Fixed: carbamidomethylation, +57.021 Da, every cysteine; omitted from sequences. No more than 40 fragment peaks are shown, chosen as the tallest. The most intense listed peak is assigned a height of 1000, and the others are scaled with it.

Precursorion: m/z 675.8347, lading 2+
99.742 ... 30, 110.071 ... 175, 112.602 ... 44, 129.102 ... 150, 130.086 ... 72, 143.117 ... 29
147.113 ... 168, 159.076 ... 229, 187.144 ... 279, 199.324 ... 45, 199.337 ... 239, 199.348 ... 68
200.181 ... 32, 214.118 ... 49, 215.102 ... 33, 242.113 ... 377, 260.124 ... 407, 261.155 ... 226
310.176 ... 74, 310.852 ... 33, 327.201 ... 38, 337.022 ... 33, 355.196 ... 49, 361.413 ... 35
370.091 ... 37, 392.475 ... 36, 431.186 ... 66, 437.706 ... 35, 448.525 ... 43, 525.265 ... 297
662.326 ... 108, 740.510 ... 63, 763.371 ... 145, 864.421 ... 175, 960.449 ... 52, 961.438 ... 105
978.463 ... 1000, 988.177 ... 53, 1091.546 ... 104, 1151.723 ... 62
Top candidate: SATINTTHSQYK
Probability correct: 0.99
Modified residues: none
Calculated mass: 1349.6575 Da
Precursor mass error: -2.0 ppm
Share of listed intensity explained: 70%
Bond coverage: 9 of 11
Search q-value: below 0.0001
Protein's organism: Schistosoma mansoni
Residues the ladder does not order: S1-A2, S9-Q10
Assigned peaks: y1 (147.113) | y2 (310.176) | y4 (525.265) | y5 (662.326) | y6 (763.371) | y7 (864.421) | y8 (978.463) | y9 (1091.546) | b2 (159.076) | b3 (260.124) | y1-H2O (129.102) | y1-NH3 (130.086) | y8-H2O (960.449) | y8-NH3 (961.438) | b3-H2O (242.113) | b4-H2O (355.196) | imm. H (110.071)

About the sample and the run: The biological source of the sample is Schistosoma mansoni. Conditions of this sample: material: esophageal fragment of adult worm; time: adult, 45 days after mouse infection. Enzyme used for proteolysis: trypsin. Instrument | Q Exactive HF.